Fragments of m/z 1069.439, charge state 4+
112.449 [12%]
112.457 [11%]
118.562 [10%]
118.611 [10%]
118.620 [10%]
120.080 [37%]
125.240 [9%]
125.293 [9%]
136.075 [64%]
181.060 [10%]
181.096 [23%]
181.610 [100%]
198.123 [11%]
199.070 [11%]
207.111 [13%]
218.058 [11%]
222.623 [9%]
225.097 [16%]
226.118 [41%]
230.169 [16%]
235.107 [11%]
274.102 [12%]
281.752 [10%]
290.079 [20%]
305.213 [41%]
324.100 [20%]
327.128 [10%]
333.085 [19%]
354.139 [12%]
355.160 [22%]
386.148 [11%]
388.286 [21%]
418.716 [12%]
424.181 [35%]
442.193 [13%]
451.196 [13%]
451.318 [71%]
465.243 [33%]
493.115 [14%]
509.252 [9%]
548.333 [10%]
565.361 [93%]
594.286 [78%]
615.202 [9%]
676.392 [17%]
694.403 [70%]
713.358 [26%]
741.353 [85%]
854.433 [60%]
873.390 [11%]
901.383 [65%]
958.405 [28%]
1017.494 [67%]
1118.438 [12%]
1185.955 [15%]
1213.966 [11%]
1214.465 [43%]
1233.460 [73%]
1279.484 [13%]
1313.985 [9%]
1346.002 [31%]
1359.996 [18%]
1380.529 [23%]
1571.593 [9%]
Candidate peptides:
1. [+304.2071]-C[+57.0215]EFC[+57.0215]GC[+57.0215]DFSGEAYESHEGMC[+57.0215]PQESVYC[+57.0215]ENK[+304.2071]	99%
Theoretical neutral mass: 4273.7387 Da; Matched intensity: 73%; Backbone bonds with an ion: 15 of 29; Source protein: TNF receptor-associated factor 4 (TRAF4, Q9BUZ4); Location: 141-170; Residues the ladder does not order: S9-G18, C20-V25
Fragment matches: 120.080 -> Imm-F; 136.075 -> Imm-Y; 198.123 -> internal PQ-CO; 207.111 -> internal FS-CO; 218.058 -> internal C[+57.0215]G; 225.097 -> internal SH; 226.118 -> internal PQ; 235.107 -> internal FS; 274.102 -> internal SGE; 290.079 -> internal C[+57.0215]E; 305.213 -> cleaved tag; 324.100 -> internal YC[+57.0215]; 333.085 -> internal GC[+57.0215]D; 354.139 -> internal ESH; 355.160 -> internal PQE; 386.148 -> internal C[+57.0215]PQ; 418.716 -> y4-H2O++; 442.193 -> internal PQES; 451.318 -> y1+; 465.243 -> b1+; 493.115 -> internal C[+57.0215]GC[+57.0215]D; 509.252 -> y5++; 548.333 -> y2-NH3+; 565.361 -> y2+; 594.286 -> b2+; 676.392 -> y3-H2O+; 694.403 -> y3+; 713.358 -> a3+; 741.353 -> b3+; 854.433 -> y4+; 873.390 -> a4+; 901.383 -> b4+; 958.405 -> b5+; 1017.494 -> y5+; 1118.438 -> b6+; 1213.966 -> b18++; 1233.460 -> b7+; 1279.484 -> b19++; 1380.529 -> b8+

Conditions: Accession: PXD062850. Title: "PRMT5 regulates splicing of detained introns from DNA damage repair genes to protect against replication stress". Organism of origin: Homo sapiens. Recorded for this sample: material: Merkel cell carcinoma cells. Proteins were subjected to digestion with trypsin. Run on Orbitrap Eclipse, fragmented with HCD.